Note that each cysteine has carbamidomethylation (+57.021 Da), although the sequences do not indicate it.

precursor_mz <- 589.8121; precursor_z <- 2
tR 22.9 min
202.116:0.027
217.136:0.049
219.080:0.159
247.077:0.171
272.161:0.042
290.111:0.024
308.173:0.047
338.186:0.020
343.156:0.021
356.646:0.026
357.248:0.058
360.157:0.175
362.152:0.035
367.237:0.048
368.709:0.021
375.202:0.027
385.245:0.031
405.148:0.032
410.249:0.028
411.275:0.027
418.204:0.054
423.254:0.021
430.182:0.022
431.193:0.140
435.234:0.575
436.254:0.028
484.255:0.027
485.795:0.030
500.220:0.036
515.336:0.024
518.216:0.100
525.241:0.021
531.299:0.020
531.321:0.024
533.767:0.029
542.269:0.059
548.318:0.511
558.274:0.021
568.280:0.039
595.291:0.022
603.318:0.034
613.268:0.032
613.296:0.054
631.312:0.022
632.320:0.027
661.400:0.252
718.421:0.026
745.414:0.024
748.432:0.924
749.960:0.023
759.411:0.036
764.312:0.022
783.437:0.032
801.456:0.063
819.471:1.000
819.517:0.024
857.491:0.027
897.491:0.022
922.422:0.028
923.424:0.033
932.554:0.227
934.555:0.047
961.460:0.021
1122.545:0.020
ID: DMLASLIPYR
Confidence: firm
PTMs: none
Chemical formula: C53H87N13O15S
Theoretical neutral mass: 1177.6165 Da
Error: -5.8 ppm
Bonds covered: 7 of 9
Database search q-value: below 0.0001
Neutral mass: 1177.610 Da
Matched peaks:
202.116:0.027 [?]
217.136:0.049 [?]
219.080:0.159 [a2]
247.077:0.171 [b2]
272.161:0.042 [int. LAS]
290.111:0.024 [?]
308.173:0.047 [?]
338.186:0.020 [y2]
343.156:0.021 [?]
356.646:0.026 [?]
357.248:0.058 [?]
360.157:0.175 [b3]
362.152:0.035 [?]
367.237:0.048 [?]
368.709:0.021 [?]
375.202:0.027 [?]
385.245:0.031 [int. LASL]
405.148:0.032 [?]
410.249:0.028 [?]
411.275:0.027 [?]
418.204:0.054 [y3-17]
423.254:0.021 [?]
430.182:0.022 [?]
431.193:0.140 [b4]
435.234:0.575 [y3]
436.254:0.028 [?]
484.255:0.027 [?]
485.795:0.030 [?]
500.220:0.036 [b5-18]
515.336:0.024 [?]
518.216:0.100 [?]
525.241:0.021 [?]
531.299:0.020 [?]
531.321:0.024 [?]
533.767:0.029 [?]
542.269:0.059 [?]
548.318:0.511 [y4]
558.274:0.021 [?]
568.280:0.039 [?]
595.291:0.022 [?]
603.318:0.034 [a6]
613.268:0.032 [?]
613.296:0.054 [b6-18]
631.312:0.022 [b6]
632.320:0.027 [?]
661.400:0.252 [y5]
718.421:0.026 [?]
745.414:0.024 [?]
748.432:0.924 [y6]
749.960:0.023 [?]
759.411:0.036 [?]
764.312:0.022 [?]
783.437:0.032 [?]
801.456:0.063 [y7-18]
819.471:1.000 [y7]
819.517:0.024 [?]
857.491:0.027 [?]
897.491:0.022 [?]
922.422:0.028 [?]
923.424:0.033 [?]
932.554:0.227 [y8]
934.555:0.047 [?]
961.460:0.021 [?]
1122.545:0.020 [?]

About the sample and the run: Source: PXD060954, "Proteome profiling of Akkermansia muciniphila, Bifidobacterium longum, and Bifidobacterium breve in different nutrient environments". This one is from Akkermansia muciniphila ATCC BAA-835. Sample details: strain: ATCC BAA-835; treatment: monoculture; medium: BHI base medium; material: cell pellet; time: 24 h. Digest: trypsin. MS/MS acquired on timsTOF Pro.